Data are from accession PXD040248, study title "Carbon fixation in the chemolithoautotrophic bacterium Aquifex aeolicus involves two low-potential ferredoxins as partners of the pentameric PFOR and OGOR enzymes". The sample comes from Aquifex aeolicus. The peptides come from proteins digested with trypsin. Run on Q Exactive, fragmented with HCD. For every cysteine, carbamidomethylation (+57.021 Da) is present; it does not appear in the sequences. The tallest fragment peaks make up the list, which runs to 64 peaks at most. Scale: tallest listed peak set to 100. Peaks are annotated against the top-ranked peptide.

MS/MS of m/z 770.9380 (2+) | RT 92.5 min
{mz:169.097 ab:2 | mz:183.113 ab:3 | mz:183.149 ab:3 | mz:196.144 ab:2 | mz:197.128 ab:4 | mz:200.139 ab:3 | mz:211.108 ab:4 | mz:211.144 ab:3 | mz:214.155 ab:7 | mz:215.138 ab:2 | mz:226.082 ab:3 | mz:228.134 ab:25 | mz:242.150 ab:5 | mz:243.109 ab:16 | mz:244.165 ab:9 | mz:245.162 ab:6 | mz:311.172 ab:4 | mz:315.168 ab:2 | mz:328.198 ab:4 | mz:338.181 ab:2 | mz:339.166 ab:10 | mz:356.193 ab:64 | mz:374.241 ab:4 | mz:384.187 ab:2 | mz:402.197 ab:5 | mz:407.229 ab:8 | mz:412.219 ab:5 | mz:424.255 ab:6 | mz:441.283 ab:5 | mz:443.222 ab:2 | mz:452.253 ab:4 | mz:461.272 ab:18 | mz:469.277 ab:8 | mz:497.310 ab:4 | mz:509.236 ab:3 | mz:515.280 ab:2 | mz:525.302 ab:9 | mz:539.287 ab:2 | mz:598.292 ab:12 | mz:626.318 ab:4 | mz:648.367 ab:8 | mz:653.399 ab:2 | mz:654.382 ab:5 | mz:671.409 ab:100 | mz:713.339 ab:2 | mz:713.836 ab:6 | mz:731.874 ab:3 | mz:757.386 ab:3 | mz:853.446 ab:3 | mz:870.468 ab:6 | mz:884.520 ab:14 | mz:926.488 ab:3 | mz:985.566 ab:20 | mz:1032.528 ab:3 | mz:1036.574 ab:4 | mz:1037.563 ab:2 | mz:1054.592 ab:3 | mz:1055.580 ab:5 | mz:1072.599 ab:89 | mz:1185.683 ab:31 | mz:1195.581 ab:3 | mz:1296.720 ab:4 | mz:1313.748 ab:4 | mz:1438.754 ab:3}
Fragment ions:
y3: 374.241
y4: 461.272
y6: 671.409
y8: 884.520
y9: 985.566
y10: 1072.599
y11: 1185.683
y12: 1313.748
b2: 228.134
b3: 356.193
b4: 469.277
b8: 870.468
y6-18: 653.399
y6-17: 654.382
y10-18: 1054.592
y10-17: 1055.580
y12-17: 1296.720
y12-18^2: 648.367
b2-17: 211.108
b3-18: 338.181
b3-17: 339.166
b4-17: 452.253
b5-17: 539.287
b8-17: 853.446
a2: 200.139
a3: 328.198
a4: 441.283
int PI-28: 183.149
int VP: 197.128
int PI: 211.144
int QI-28: 214.155
int QI: 242.150
int NQ: 243.109
int NVP: 311.172
int TNV: 315.168
int STNV: 402.197
int TNVP: 412.219
int NVPI: 424.255
int NQIS: 443.222
int PISNI: 525.302
Proposed peptide: LNQISTNVPISNIK [0.99]
Molecular formula: C67H117N19O22; Monoisotopic mass: 1539.8621 Da; Explained intensity: 85%; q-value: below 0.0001; Protein: CRISPR-associated protein Cmr3 (aq_386, O66707); Order not fixed by the main ion series: L1-N2, N7-V8, P9-I10, N12-K14